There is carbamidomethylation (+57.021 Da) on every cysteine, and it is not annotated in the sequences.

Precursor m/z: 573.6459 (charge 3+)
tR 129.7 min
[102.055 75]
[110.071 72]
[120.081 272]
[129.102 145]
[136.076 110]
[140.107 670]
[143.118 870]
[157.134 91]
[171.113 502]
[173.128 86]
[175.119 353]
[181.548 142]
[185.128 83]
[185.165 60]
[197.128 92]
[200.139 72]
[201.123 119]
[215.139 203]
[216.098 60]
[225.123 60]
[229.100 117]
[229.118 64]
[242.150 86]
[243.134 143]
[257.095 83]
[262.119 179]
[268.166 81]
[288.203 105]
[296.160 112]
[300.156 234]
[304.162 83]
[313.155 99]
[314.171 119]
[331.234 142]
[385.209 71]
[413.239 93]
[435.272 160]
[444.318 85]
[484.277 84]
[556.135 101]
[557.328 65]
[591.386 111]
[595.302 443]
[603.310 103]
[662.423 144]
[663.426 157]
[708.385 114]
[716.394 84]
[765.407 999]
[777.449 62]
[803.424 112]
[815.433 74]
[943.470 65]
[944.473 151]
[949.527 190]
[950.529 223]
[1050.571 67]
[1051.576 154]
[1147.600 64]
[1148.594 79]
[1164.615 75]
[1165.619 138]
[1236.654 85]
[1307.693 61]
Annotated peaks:
- 175.12: y1
- 288.20: y2
- 435.27: y3
- 595.30: y4
- 708.39: y5
- 765.41: y6
- 949.53: y7
- 1050.57: y8
- 1164.62: y9
- 171.11: b2
- 300.16: b3
- 413.24: b4
- 484.28: b5
- 1147.60: y9-NH3
- 143.12: a2
- 157.13: internal LA-CO
- 185.13: internal LA
- 201.12: internal VE-CO
- 215.14: internal EL-CO
- 216.10: internal NT
- 225.12: internal EL-H2O
- 229.12: internal VE
- 242.15: internal K[Propionyl]G
- 243.13: internal EL
- 296.16: internal ELA-H2O
- 314.17: internal ELA
- 385.21: internal ELAA
- 102.06: immonium E
- 120.08: immonium F
- 950.53: y7 iso1
- 1148.59: y9-NH3 iso1
What it could be: {"AVELAANTK[Propionyl]GICFIR": 0.90}
Molecular formula: C76H127N21O22S | Bonds covered: 13 of 14 | Order not shown by the fragments: A1-V2

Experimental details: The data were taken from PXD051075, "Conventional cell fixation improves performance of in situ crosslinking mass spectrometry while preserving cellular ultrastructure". The study covers Escherichia coli and Homo sapiens. Sample details: strain: A549; material: cells; treatment: 4% formaldehyde fixation; dose: 1 mM labeling reagent; time: 30 min labeling; medium: Ham's F-12K with 10% FBS. Enzyme used for proteolysis: trypsin. The instrument in this experiment was Orbitrap Eclipse; ions were fragmented by HCD.